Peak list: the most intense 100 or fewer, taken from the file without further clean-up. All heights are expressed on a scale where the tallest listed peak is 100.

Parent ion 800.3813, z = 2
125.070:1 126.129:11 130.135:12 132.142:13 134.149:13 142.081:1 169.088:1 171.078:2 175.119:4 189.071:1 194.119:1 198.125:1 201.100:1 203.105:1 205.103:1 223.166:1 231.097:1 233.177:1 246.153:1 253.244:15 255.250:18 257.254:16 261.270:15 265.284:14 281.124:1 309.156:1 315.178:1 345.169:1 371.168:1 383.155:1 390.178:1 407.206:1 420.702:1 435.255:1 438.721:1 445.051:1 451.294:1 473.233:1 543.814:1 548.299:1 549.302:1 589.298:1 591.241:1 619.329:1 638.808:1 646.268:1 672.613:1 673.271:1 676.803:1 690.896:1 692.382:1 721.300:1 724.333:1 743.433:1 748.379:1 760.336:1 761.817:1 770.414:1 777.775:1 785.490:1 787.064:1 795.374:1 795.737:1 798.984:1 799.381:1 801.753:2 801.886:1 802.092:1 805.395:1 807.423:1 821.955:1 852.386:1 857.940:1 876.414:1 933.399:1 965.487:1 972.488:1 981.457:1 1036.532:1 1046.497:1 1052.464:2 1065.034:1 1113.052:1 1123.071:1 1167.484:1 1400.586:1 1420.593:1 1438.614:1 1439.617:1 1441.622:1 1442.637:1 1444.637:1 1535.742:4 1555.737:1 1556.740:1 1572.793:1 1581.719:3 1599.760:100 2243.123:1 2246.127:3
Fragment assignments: 175.12 = y(1), 407.21 = y(3), 724.33 = y(6), 795.37 = y(7), 852.39 = y(8), 1052.46 = y(10), 1167.48 = y(11), 548.30 = b(2), 619.33 = b(3), 748.38 = b(4), 805.40 = b(5), 390.18 = y(3)-NH3, 1046.50 = b(8)-H2O, 1599.76 = precursor, 126.13 = reporter ion, 130.14 = reporter ion, 132.14 = reporter ion, 134.15 = reporter ion
Suggested sequence: [TMTpro]-QDAEGASTETMR
Est. probability: 90%
Precursor mass error: -3.2 ppm | Bond coverage: 8 of 11 | Precursor neutral mass: 1598.748 Da

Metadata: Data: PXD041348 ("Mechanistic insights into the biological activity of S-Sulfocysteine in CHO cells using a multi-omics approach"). Derived from Cricetulus griseus. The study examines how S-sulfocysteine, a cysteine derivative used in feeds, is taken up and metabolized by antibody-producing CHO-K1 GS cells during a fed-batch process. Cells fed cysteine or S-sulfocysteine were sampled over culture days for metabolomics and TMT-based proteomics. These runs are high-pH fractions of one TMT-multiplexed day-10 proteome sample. Experimental condition: run type: fraction series; strain: CHO-K1 GS; material: cells; extract: tryptic peptides, high pH reversed-phase fraction; fraction: fraction 1. Peptides were produced with trypsin as the protease. MS used: timsTOF Pro.